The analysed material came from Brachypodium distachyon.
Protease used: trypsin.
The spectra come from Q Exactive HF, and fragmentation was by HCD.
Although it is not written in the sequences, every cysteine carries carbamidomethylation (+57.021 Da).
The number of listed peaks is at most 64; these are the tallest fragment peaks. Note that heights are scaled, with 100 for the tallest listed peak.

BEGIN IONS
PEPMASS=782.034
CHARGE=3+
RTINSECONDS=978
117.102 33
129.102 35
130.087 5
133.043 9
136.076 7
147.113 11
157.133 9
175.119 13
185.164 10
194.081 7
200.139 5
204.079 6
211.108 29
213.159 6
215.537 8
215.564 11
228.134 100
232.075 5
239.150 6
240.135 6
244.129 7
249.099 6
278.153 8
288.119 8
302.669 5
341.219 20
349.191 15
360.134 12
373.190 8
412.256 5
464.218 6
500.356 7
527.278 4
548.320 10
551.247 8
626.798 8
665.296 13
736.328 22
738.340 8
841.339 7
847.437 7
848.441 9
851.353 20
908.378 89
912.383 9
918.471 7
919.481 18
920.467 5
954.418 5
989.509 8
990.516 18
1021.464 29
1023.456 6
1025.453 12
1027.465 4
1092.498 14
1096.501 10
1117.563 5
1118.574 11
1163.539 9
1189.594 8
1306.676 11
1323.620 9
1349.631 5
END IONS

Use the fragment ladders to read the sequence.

From precursor m/z 782.034 and charge 3+, the neutral mass comes to 2343.080 Da.

y ions in order from the C-terminus, measured from water plus a proton (19.018):
y1 147.113: +128.095 = K
y2 278.153: +131.040 = M
y3 349.191: +71.038 = A
y4 464.218: +115.027 = D
y5 551.247: +87.029 = S
y6 665.296: +114.049 = N
y7 736.328: +71.032 = A
y8 851.353: +115.025 = D
y9 908.378: +57.025 = G
y10 1021.464: +113.086 = L/I
y11 1092.498: +71.034 = A
y12 1163.539: +71.041 = A
Spacing between the final y ion and MH+: 1180.55 = unidentified residues

Stepping through the b ions from the N-terminus, beginning from a proton (1.007):
b2 228.134: +227.127 = a gap that could be A + R, or L/I + N, or Q + V
b3 341.219: +113.085 = L/I
b4 412.256: +71.037 = A
b5 527.278: +115.022 = D
b? 1323.620: +796.342 = unidentified residues

From b 527.278, y 1163.539 and the neutral mass: 654.28 = unidentified residues

What the steps support is {227.127}LAD{654.28}AALGDANSDAMK; they leave the rest open. L is written for L/I.

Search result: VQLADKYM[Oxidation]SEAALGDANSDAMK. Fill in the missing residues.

Gap 227.127 -> VQ (227.127)
Gap 654.28 -> KYM[Oxidation]SE (654.268)
The peptide's calculated mass is 2343.072 Da.

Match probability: 99%
Fragment matches:
147.113: y_1
278.153: y_2
349.191: y_3
464.218: y_4
551.247: y_5
665.296: y_6
736.328: y_7
851.353: y_8
908.378: y_9
1021.464: y_10
1092.498: y_11
1163.539: y_12
228.134: b_2
341.219: b_3
412.256: b_4
527.278: b_5
626.798: b_11 2+
1323.620: b_12
129.102: y_1-H2O
130.087: y_1-NH3
211.108: b_2-NH3
1025.453: b_20-NH3 2+
200.139: a_2
244.129: int. DK
288.119: int. SEA
136.076: imm. Y